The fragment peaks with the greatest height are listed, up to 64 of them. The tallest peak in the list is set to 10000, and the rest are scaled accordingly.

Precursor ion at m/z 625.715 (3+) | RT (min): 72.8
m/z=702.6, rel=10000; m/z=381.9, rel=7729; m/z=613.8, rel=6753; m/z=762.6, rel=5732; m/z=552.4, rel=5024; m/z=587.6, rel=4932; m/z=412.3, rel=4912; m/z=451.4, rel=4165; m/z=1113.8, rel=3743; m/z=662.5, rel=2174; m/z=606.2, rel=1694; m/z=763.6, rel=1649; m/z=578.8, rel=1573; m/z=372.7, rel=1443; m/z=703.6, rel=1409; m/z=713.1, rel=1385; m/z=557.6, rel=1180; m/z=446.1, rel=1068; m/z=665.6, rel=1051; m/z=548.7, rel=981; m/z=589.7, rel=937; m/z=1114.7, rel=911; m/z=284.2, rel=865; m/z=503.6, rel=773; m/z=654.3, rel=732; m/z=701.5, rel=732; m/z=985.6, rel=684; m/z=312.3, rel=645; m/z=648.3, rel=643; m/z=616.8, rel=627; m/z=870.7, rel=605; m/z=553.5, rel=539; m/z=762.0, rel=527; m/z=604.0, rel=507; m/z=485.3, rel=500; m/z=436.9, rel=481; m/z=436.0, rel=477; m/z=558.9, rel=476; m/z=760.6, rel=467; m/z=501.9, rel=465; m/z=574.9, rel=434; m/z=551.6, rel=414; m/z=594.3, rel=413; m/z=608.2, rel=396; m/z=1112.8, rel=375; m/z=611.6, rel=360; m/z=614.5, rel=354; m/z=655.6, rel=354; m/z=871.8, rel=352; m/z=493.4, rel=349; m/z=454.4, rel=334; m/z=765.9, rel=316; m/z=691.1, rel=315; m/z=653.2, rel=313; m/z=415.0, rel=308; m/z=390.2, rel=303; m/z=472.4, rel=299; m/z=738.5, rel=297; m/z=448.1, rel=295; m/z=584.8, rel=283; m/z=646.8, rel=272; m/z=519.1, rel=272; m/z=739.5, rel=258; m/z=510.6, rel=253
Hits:
#1 [+304.2071]-GINIPADQPITK[+304.2071] (secure, 99%)
PTMs: a TMTpro tag on the N-terminus and a TMTpro tag on K12
Calculated mass: 1874.1122 Da
Share of listed intensity explained: 66%
Protein match: Serine-protein kinase ATM (ATM, Q13315)
Protein's organism: Homo sapiens
Fragment matches:
y1 451.4
y2 552.4
y3 665.6
y4 762.6
y4²⁺ 381.9
y5²⁺ 446.1
y6²⁺ 503.6
y8²⁺ 587.6
b4 702.6
b6 870.7
b6²⁺ 436.0
b7 985.6
b7²⁺ 493.4
b8 1113.8
b8²⁺ 557.6
b9²⁺ 606.2
b10²⁺ 662.5
b11²⁺ 713.1
b8-H2O²⁺ 548.7
y2 iso1 553.5
b4 iso1 703.6
y4 iso1 763.6
b6 iso1 871.8
b8 iso1 1114.7

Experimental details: The sample material stems from Homo sapiens. The study maps protein targets of stereochemically defined, alkyne-tagged tryptoline acrylamide electrophiles (stereoprobes) in human cancer cells. It combines protein-directed and cysteine-directed activity-based protein profiling of compound-treated cells. Each run appears to combine several compound treatments in one multiplexed sample. Human cancer cells treated with alkynylated stereoprobes; labelled proteins enriched and analysed by multiplexed chemoproteomic LC-MS/MS on Orbitrap Fusion/Eclipse. Conditions of this sample: strain: Ramos; material: cells. The peptides result from digestion with trypsin. How were the ions fragmented? By CID. Fragment m/z values are accurate only to about 0.5.